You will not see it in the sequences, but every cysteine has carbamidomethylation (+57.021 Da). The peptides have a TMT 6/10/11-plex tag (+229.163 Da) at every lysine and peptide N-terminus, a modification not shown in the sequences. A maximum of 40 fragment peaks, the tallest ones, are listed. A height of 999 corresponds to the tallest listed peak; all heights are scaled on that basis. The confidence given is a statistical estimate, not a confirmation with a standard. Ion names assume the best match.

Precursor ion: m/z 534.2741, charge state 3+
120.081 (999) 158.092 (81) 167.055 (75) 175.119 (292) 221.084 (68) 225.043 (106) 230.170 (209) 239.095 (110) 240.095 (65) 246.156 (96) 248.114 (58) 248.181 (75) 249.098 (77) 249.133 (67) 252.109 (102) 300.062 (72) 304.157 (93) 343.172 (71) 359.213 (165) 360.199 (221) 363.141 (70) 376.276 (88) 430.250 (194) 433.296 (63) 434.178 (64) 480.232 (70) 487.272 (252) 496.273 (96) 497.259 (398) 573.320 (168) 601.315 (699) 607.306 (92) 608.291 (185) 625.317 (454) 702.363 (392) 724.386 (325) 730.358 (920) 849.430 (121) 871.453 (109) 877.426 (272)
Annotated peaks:
y1	175.119
y2	246.156
y3	360.199
y4	497.259
y4++	249.133
y5	625.317
y6	724.386
y7	871.453
b1	359.213
b2	430.250
b3	487.272
b4	601.315
b5	730.358
b6	877.426
y1-NH3	158.092
y3-NH3	343.172
y4-NH3	480.232
y5-NH3	608.291
a4	573.320
a5	702.363
a6	849.430
int(HN)	252.109
imm. F	120.081
cleaved tag	230.170
Putative IDs:
- EAGNEFVQHNAR (99%)
Chemical formula: C65[13C]4H106N21[15N]O22
Precursor mass error: +3.0 ppm
Explained intensity: 84%
Bond coverage: 11 of 11
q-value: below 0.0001
Protein match: 1-phosphatidylinositol 4,5-bisphosphate phosphodiesterase delta-4 (Plcd4, Q8K3R3)
Position in protein: 579-590
Observed mass: 1599.800 Da
Order taken from the database: none

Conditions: The sample originates from Mus musculus. Sample conditions: material: spinal cord, Triton X-100 insoluble fraction; extract: 0.5% Triton X-100 insoluble fraction. Digest: trypsin. The spectra were recorded on Orbitrap Fusion Lumos.